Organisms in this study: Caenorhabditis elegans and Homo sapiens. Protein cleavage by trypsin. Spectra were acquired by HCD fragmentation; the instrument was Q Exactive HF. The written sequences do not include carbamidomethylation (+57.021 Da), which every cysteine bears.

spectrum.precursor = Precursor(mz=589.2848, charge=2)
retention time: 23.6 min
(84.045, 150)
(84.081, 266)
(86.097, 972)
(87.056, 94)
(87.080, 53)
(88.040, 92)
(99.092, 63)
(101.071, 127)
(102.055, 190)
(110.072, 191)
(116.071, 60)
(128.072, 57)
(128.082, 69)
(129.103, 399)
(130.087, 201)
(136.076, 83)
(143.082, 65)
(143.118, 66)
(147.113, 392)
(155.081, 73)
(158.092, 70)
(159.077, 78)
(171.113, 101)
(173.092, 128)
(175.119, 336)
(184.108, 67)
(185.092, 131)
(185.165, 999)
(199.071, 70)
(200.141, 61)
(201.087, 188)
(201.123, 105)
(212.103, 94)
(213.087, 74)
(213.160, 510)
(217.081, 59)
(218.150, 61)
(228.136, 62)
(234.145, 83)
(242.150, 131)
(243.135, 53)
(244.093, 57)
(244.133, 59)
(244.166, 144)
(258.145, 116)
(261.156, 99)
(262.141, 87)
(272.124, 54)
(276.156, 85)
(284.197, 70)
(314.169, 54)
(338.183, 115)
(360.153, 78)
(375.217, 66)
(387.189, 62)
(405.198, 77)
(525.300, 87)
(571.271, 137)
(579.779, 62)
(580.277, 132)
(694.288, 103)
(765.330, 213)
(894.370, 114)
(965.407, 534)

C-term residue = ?
Residue: lysine (K).

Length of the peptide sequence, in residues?
11 amino acid residues.

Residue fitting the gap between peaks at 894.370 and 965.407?
gap=71.037; residue=alanine (A); residue mass=71.037

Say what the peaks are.
y1 (147.113); y2 (276.156); y3 (405.198); y6 (694.288); y7 (765.330); y8 (894.370); y9 (965.407); b2 (213.160); b3 (284.197); y1-H2O (129.103); y1-NH3 (130.087); y2-H2O (258.145); y3-H2O (387.189); a2 (185.165); parent-H2O 2+ (580.277); VA-CO internal (143.118); AS internal (159.077); VA internal (171.113); AE-CO internal (173.092); AE internal (201.087); AEA internal (272.124); imm. E-H2O (84.045); imm. K-NH3 (84.081); imm. L/I (86.097); imm. D (88.040); imm. E (102.055)

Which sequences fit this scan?
IVAEASSDEEK (99%)

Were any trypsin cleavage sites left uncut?
No, none.

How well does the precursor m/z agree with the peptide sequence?
Compared with the calculated m/z (589.2828), the error amounts to +3.4 ppm.

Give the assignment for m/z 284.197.
The peak at m/z 284.197 comes from b3, that is, the first 3 residues (IVA), charge 1+.

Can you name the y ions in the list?
y1, y2, y3, y6, y7, y8 and y9.